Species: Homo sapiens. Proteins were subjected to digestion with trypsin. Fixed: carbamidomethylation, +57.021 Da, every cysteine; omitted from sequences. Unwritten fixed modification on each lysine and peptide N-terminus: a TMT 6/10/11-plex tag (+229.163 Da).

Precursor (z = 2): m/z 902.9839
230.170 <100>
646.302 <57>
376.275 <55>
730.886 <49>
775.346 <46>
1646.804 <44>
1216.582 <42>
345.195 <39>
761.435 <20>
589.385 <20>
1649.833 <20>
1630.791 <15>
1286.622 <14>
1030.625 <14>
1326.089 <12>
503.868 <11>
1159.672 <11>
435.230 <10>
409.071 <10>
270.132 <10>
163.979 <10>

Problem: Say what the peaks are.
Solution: y1 (376.275), y3 (589.385), y5 (761.435), y7 (1030.625), y8 (1159.672), y10++ (730.886), b1 (345.195), b3 (646.302), b4 (775.346), b8 (1216.582), cleaved tag (230.170)

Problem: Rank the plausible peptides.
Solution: DWDEIRGDNVK, probability 99%

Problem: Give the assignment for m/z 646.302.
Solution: The signal at m/z 646.302 is annotated b3: the first 3 residues (DWD), charge 1+.

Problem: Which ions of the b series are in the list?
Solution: b1, b3, b4 and b8.

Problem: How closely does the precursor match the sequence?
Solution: From the calculated m/z, 902.9833, an error of +0.6 ppm follows.

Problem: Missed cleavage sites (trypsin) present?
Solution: Cleavage did not occur after R6; the total is 1.